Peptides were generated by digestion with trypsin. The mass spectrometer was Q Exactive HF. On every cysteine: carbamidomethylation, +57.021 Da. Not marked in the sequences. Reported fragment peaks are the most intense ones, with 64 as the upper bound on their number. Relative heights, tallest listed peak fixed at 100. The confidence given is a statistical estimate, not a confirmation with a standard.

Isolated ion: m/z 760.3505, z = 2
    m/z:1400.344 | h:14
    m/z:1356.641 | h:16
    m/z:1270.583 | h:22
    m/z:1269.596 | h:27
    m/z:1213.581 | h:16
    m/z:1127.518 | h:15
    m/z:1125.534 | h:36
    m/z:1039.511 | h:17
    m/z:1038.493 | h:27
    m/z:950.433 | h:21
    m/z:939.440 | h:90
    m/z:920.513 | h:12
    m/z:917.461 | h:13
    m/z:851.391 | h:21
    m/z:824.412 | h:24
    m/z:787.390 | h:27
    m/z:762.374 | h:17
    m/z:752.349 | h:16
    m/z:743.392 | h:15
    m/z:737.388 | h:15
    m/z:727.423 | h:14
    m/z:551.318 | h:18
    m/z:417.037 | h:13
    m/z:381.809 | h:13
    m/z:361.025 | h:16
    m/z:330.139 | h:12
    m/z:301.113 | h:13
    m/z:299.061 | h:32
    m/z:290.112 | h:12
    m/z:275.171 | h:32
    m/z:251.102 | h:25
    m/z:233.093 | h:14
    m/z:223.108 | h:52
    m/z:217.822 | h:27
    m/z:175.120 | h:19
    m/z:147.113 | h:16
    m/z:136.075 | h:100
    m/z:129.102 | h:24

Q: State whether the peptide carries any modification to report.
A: No modification to report.

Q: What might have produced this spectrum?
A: YSGSSVDSGEYLGAK (confidence 0.99)

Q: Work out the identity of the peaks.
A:
129.102  y1-H2O
136.075  immonium Y
147.113  y1
223.108  a2
233.093  b2-H2O
251.102  b2
275.171  y3
290.112  b3-H2O
551.318  y5
737.388  y7
824.412  y8
939.440  y9
1125.534  y11
1269.596  y13

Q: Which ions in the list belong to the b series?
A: b2.

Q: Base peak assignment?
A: m/z 136.075 = immonium Y; the immonium ion of tyrosine.

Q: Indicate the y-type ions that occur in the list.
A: y1, y3, y5, y7, y8, y9, y11 and y13.

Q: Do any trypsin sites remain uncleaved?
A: No site was missed.